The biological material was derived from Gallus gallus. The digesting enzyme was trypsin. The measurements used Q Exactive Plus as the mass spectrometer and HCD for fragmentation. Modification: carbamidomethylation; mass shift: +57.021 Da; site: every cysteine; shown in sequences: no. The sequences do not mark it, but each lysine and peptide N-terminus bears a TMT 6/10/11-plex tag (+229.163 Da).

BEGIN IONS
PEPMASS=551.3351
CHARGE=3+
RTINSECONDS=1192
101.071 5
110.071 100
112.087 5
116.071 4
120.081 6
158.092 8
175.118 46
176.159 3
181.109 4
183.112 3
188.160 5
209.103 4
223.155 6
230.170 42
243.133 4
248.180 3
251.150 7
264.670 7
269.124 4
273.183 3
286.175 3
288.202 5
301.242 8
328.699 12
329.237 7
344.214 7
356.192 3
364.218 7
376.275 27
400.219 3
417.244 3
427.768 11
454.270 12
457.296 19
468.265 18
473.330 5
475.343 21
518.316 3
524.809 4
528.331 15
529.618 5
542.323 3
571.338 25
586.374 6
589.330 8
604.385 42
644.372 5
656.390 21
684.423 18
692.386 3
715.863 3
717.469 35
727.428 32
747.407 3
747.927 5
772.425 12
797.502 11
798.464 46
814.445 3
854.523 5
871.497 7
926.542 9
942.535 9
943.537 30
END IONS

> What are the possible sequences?
#1 NIAQAAHLEVK - 0.99

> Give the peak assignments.
101.071: immonium Q, 110.071: immonium H, 181.109: int AH-CO, 209.103: int AH, 223.155: int HL-CO, 230.170: tag ion, 243.133: int LE, 251.150: int HL, 344.214: b1, 376.275: y1, 427.768: y5++, 457.296: b2, 468.265: b7++, 475.343: y2, 524.809: b8++, 528.331: b3, 586.374: y3-H2O, 589.330: b9++, 604.385: y3, 656.390: b4, 717.469: y4, 727.428: b5, 798.464: b6, 854.523: y5

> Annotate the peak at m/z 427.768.
The identity of the m/z 427.768 peak is y5++: the last 5 residues (HLEVK), charge 2+.

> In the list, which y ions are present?
y1, y2, y3, y4 and y5.